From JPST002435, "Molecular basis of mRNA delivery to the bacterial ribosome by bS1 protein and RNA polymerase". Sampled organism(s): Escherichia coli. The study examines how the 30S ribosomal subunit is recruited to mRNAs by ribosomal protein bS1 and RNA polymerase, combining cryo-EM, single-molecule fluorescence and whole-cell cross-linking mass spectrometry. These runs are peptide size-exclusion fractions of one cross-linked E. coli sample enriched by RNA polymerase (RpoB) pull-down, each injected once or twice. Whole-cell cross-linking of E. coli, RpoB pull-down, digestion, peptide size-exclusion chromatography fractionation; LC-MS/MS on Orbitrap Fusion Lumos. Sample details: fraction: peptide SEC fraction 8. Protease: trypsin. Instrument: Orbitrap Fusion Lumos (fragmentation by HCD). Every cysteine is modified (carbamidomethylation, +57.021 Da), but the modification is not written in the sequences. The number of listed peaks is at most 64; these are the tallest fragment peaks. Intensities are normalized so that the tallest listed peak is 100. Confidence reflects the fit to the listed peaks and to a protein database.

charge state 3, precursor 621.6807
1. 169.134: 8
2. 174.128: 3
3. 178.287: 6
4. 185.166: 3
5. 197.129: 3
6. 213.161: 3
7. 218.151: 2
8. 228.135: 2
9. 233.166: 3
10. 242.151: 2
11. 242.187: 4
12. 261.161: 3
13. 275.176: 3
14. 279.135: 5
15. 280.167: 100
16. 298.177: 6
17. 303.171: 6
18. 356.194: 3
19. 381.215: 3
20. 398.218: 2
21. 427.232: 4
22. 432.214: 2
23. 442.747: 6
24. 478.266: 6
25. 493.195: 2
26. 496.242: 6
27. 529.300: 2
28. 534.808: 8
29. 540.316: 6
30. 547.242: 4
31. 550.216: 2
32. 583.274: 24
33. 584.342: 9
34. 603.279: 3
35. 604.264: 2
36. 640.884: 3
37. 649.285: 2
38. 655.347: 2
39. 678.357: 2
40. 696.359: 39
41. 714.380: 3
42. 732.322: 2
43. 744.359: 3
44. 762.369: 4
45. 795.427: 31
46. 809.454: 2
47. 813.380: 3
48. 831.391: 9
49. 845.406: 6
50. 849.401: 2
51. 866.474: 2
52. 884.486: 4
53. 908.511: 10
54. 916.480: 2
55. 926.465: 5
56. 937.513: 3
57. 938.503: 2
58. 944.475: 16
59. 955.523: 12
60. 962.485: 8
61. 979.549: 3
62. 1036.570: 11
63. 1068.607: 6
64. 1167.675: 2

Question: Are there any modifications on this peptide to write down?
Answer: The answer is no.

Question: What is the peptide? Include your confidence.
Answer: INQALSSIGALVLSDYAK
Confidence in the match: 99%
Not ruled out: none found

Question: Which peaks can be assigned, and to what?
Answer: 696.359 = y_6; 795.427 = y_7; 583.274 = y_5; 955.523 = b_10; 1036.570 = y_10; 908.511 = y_8; 1068.607 = b_11; 496.242 = y_4; 540.316 = b_5; 884.486 = b_9; 427.232 = b_4; 979.549 = y_9; 185.166 = int. LV-CO; 714.380 = b_7; 381.215 = y_3; 937.513 = b_10-H2O; 356.194 = b_3; 213.161 = int. LV; 938.503 = b_10-NH3; 228.135 = b_2; 218.151 = y_2; 866.474 = b_9-H2O; 398.218 = y_7++; 242.151 = int. IGA; 809.454 = b_8-H2O; 1167.675 = b_12

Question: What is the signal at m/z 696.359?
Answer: m/z 696.359: y_6, the last 6 residues (LSDYAK), charge 1+.